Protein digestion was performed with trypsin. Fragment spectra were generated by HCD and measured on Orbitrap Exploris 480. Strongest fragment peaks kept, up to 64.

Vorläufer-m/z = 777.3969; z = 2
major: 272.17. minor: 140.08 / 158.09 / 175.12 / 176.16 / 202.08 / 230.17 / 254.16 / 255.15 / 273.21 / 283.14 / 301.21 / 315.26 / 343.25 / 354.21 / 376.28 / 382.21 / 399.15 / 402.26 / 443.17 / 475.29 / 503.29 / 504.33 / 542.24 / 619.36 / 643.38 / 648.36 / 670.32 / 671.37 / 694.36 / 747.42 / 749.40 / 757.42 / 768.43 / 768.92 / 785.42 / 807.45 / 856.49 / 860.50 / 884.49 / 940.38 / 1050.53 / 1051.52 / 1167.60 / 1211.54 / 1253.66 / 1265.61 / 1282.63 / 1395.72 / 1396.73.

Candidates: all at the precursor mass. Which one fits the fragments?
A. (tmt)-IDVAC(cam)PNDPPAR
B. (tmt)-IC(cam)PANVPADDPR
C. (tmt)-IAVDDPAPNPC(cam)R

Selected: B, (tmt)-IC(cam)PANVPADDPR. Matches among the b and y ions: 3 for A, 12 for B and 3 for C.

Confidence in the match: very high, 99%
Labelled peaks: 158.09 is y1-NH3, 175.12 is y1, 230.17 is whole tag, 254.16 is y2-H2O, 255.15 is y2-NH3, 272.17 is y2, 283.14 is internal PAN, 315.26 is a1, 343.25 is b1, 382.21 is internal PANV, 399.15 is internal PADD, 443.17 is internal C(cam)PAN, 475.29 is a2, 503.29 is b2, 643.38 is a4, 670.32 is y6, 671.37 is b4, 757.42 is a5, 785.42 is b5, 856.49 is a6, 884.49 is b6, 1051.52 is y10, 1167.60 is b9, 1211.54 is y11, 1265.61 is b10-NH3, 1282.63 is b10